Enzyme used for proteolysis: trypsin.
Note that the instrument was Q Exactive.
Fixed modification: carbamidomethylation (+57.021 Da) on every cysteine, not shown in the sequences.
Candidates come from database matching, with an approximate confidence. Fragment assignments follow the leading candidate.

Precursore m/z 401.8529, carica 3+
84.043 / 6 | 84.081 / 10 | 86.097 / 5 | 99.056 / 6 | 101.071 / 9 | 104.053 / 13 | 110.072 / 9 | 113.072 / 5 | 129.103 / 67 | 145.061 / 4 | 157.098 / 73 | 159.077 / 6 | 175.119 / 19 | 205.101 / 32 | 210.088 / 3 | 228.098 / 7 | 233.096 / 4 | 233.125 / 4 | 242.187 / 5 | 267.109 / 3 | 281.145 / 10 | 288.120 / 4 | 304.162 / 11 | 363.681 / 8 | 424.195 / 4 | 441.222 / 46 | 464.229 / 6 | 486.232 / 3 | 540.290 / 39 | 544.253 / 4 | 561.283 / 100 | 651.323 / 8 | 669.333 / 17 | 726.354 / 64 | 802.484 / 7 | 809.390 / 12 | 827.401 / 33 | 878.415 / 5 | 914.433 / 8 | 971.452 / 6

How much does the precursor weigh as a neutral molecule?
M = (m/z − 1.00728) × 3 = 1202.537 Da.

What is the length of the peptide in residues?
Length: 11 residues.

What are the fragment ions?
immonium E-H2O (84.043) | immonium M (104.053) | immonium H (110.072) | int. GS (145.061) | int. TG (159.077) | y1 (175.119) | a2 (205.101) | b2 (233.096) | int. HE (267.109) | int. TGE (288.120) | y2 (304.162) | y6++ (363.681) | y3-NH3 (424.195) | y3 (441.222) | y9++ (486.232) | y4 (540.290) | y5-H2O (651.323) | y5 (669.333) | y6 (726.354) | y7-H2O (809.390) | y7 (827.401) | y8 (914.433) | y9 (971.452)

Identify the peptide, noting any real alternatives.
TMGSTGEVHER (99%)

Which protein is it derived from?
Helix-turn-helix domain-containing protein (FUT82_01315, A0AAE6IRB6, Treponema phagedenis), residues 155 to 165; it is shared, with other genes numbering 1.

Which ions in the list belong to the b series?
b2.

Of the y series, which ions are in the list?
y1, y2, y3, y4, y5, y6, y7, y8 and y9.